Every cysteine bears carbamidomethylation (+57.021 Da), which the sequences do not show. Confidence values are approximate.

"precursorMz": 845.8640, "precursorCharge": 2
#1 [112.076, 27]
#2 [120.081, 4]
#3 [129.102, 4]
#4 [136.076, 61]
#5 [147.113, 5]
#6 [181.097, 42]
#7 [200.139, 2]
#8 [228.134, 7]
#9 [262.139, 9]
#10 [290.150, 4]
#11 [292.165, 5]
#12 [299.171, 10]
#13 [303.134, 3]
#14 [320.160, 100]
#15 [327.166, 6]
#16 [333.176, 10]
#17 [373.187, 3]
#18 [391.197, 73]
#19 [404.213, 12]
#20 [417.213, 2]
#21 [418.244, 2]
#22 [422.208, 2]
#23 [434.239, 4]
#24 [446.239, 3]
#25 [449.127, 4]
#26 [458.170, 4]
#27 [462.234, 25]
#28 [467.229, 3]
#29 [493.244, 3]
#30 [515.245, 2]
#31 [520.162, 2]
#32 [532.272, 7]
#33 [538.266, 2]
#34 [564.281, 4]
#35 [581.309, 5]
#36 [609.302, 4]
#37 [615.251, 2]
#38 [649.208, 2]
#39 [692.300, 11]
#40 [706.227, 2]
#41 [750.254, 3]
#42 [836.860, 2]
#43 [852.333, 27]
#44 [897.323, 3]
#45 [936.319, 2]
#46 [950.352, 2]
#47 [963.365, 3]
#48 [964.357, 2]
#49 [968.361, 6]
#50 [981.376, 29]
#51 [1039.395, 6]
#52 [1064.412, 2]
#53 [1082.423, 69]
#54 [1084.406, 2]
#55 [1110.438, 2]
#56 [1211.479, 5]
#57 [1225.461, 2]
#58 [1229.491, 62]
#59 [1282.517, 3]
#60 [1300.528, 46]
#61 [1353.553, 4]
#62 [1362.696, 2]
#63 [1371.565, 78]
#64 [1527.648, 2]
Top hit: YK(+27.99)AAFTECCQAADK (0.90)
Modifications: formylation on K2
Formula: C71H107N19O25S2
Precursor mass error: +0.4 ppm
Explained intensity: 85%
From protein: Albumin (ALB, P02768)
Protein positions: 185-198
Protein's organism: Homo sapiens
Assigned peaks:
imm(F) 120.081
y(1)-H2O 129.102
imm(Y) 136.076
y(1) 147.113
int K(+27.99)A-CO 200.139
int K(+27.99)A 228.134
y(2) 262.139
int AAF 290.150
a(2) 292.165
int K(+27.99)AA 299.171
b(2)-NH3 303.134
b(2) 320.160
y(3) 333.176
b(3)-H2O 373.187
b(3) 391.197
y(4) 404.213
a(4) 434.239
int K(+27.99)AAF 446.239
int CCQ 449.127
b(4) 462.234
y(5)-NH3 515.245
int CCQA 520.162
y(5) 532.272
a(5) 581.309
b(5) 609.302
y(10)++ 615.251
y(6) 692.300
p-H2O++ 836.860
y(7) 852.333
y(8)-H2O 963.365
y(8)-NH3 964.357
y(8) 981.376
y(9)-H2O 1064.412
y(9) 1082.423
y(10)-H2O 1211.479
y(10) 1229.491
y(11)-H2O 1282.517
y(11) 1300.528
y(12)-H2O 1353.553
y(12) 1371.565
y(13) 1527.648

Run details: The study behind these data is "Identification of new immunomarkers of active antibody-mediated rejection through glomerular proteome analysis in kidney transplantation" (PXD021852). The specimen is from Homo sapiens. Conditions of this sample: material: laser-microdissected glomeruli from FFPE kidney allograft biopsy. Cleavage enzyme: trypsin. MS/MS acquired on Orbitrap Fusion Lumos.